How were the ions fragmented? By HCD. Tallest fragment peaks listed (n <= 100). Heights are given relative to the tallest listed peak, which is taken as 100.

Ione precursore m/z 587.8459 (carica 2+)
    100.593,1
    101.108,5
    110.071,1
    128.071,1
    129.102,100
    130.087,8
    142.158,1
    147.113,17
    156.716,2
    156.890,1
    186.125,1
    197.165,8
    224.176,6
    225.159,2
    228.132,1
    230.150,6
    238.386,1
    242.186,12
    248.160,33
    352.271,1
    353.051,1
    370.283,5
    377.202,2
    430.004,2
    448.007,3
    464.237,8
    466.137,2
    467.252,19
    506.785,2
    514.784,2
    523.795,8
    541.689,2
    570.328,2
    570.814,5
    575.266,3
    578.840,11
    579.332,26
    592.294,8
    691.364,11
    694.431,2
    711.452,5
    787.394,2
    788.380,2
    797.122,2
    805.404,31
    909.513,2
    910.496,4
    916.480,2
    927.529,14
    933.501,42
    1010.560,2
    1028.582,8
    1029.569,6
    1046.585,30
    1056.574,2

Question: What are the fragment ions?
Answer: 147.113 y1 +K; 248.160 y2 +T; 377.202 y3 +E; 464.237 y4 +S; 592.294 y5 +Q; 691.364 y6 +V; 805.404 y7 +N; 933.501 y8 +K; 467.252 y8++; 1046.585 y9 +L; 523.795 y9++; 242.186 b2 +KL; 370.283 b3 +K; 711.452 b6 +NVQ; 927.529 b8 +SE; 1028.582 b9 +T; 129.102 y1-H2O; 130.087 y1-NH3; 230.150 y2-H2O; 575.266 y5-NH3; 787.394 y7-H2O; 788.380 y7-NH3; 916.480 y8-NH3; 1029.569 y9-NH3; 224.176 b2-H2O; 225.159 b2-NH3; 352.271 b3-H2O; 694.431 b6-NH3; 909.513 b8-H2O; 910.496 b8-NH3; 1010.560 b9-H2O; 101.108 a1; 578.840 parent-H2O++; 579.332 parent-NH3++

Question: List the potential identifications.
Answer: KLKNVQSETK (very strong)

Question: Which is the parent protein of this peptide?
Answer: Helicase-like transcription factor (HLTF, Q14527), residues 415 to 424.